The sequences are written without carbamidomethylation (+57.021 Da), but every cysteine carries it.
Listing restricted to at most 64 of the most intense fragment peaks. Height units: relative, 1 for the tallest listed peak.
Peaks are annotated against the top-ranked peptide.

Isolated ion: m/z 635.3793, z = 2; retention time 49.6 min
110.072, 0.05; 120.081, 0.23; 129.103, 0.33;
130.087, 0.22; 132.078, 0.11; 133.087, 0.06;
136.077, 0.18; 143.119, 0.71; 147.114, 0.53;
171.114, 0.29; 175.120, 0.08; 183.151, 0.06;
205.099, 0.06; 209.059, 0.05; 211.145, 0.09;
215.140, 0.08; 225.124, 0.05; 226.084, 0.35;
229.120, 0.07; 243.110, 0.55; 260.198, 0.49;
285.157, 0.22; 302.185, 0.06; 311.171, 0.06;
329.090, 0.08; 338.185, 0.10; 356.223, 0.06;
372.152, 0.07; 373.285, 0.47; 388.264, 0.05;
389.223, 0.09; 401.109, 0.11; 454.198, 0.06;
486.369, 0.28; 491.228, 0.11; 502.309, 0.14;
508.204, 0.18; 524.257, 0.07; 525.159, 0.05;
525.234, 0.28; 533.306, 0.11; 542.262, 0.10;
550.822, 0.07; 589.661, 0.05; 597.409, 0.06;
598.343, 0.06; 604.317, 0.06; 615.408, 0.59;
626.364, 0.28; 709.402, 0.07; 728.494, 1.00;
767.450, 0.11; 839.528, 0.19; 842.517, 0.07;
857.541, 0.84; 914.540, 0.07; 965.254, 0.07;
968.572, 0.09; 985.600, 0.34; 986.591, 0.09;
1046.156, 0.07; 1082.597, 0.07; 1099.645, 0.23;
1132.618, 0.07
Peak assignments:
| m/z | ion |
|---|---|
| 129.103 | y1-H2O |
| 130.087 | y1-NH3 |
| 143.119 | a2 |
| 147.114 | y1 |
| 171.114 | b2 |
| 243.110 | internal NQ |
| 260.198 | y2 |
| 285.157 | b3 |
| 356.223 | internal IEI |
| 372.152 | internal NQE |
| 373.285 | y3 |
| 486.369 | y4 |
| 525.234 | b5-NH3 |
| 542.262 | b5 |
| 615.408 | y5 |
| 728.494 | y6 |
| 839.528 | y7-H2O |
| 857.541 | y7 |
| 968.572 | y8-NH3 |
| 985.600 | y8 |
| 1099.645 | y9 |
Putative peptide: GLNQEIEIIIK
Probability correct: 0.99
Other contenders: -
Chemical formula: C57H100N14O18
Monoisotopic mass: 1268.7340 Da
Precursor mass error: +7.9 ppm
Matched intensity: 66%
Bond coverage: 9 of 10
Protein match: Protein FAM117B (FAM117B, Q6P1L5)
Protein positions: 348-358
Organism: Homo sapiens
Precursor neutral mass: 1268.744 Da

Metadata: Species of origin: Homo sapiens. Spectra were acquired by HCD fragmentation.